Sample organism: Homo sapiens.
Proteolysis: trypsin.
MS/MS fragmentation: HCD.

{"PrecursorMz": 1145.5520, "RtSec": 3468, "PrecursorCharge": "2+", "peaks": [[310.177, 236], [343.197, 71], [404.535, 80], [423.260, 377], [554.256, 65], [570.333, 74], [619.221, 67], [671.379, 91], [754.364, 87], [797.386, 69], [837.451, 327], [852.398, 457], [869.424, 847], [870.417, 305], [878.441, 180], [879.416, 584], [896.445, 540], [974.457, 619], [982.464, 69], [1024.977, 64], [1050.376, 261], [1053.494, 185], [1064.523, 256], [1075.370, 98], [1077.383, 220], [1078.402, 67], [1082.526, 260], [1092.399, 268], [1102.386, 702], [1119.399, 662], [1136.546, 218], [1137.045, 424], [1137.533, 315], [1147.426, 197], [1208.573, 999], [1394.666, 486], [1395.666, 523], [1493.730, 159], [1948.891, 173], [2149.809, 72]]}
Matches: {"ALGTPNNEVWPEVESLQ(+0.98)DYK": "99%"}
Chemical formula: C102H152N24O36
Precursor mass error: +4.1 ppm
Matched intensity: 52%
Residues the ladder does not order: A1-L2, P5-E8, P11-E12, V13-E14, S15-L16, Q17-D18, Y19-K20
Identified fragments:
ion	m/z
y2+	310.18
y4+	554.26
y6+	754.36
y8+	982.46
y10+	1208.57
y11+	1394.67
y12+	1493.73
y16++	974.46
y17++	1024.98
y18++	1053.49
b4+	343.20
b8+	797.39
b9+	896.45
b10+	1082.53
b9-H2O+	878.44
b9-NH3+	879.42
b10-H2O+	1064.52
precursor-H2O++	1136.55
precursor-NH3++	1137.05
y11+ isotope	1395.67